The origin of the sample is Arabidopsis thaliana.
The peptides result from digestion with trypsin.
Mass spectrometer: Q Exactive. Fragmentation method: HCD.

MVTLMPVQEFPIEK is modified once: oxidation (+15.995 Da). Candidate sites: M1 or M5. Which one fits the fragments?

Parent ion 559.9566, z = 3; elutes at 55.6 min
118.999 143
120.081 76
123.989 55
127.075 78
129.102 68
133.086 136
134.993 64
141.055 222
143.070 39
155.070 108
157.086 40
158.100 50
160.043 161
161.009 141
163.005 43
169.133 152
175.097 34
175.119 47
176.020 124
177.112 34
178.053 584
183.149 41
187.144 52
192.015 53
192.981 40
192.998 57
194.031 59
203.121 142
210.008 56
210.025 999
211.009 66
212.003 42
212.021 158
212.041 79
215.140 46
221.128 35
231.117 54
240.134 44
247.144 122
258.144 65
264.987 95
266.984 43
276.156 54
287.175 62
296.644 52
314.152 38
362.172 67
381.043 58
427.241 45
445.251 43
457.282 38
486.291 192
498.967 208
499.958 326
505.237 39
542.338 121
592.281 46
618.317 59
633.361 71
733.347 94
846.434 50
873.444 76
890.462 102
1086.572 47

The residue carrying it is M5: MVTLM(+15.99)PVQEFPIEK. M5, not M1, is consistent with b2 at 231.117 and b4 at 445.251.

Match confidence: 99%
Marked peaks: 276.156 y2; 486.291 y4; 633.361 y5; 890.462 y7; 1086.572 y9; 231.117 b2; 445.251 b4; 592.281 b5; 129.102 y1-H2O; 258.144 y2-H2O; 873.444 y7-NH3; 314.152 b3-H2O; 427.241 b4-H2O; 203.121 a2; 120.081 immonium F